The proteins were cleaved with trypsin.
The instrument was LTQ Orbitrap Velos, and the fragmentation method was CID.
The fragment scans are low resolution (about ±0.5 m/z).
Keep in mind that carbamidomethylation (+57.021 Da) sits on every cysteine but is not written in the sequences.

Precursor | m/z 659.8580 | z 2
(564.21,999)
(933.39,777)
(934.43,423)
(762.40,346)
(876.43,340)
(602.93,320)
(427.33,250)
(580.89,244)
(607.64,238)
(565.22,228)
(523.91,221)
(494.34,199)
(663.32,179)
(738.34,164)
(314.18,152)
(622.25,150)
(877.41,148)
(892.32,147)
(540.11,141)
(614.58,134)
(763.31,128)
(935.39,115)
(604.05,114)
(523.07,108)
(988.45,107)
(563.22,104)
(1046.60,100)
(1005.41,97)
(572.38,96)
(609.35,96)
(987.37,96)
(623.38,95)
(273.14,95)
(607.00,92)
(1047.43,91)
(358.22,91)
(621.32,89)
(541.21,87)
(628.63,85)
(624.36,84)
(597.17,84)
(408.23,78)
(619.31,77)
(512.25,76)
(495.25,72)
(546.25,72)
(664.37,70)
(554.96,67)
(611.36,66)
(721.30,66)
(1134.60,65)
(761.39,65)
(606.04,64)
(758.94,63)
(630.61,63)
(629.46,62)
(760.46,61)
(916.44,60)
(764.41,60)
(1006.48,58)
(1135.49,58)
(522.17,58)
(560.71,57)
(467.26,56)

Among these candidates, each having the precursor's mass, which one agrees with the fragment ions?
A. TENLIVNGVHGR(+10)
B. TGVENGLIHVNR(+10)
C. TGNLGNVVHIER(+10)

Candidate C, TGNLGNVVHIER(+10). b and y ion matches: 2 for A, 5 for B and 16 for C.

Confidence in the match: secure
Fragment ions:
564.21 y4
933.39 y8
934.43 y8 13C
762.40 y6
876.43 y7
427.33 y3
580.89 y10²⁺
565.22 y4 13C
523.91 y9²⁺
663.32 y5
738.34 b8-NH3
314.18 y2
877.41 y7 13C
892.32 b9
540.11 b6-NH3
763.31 y6 13C
988.45 b10-NH3
1046.60 y9
1005.41 b10
609.35 y11²⁺
987.37 b10-H2O
273.14 b3
358.22 a4
546.25 y4-H2O
664.37 y5 13C
1134.60 b11
916.44 y8-NH3
1006.48 b10 13C
1135.49 b11 13C
467.26 y8²⁺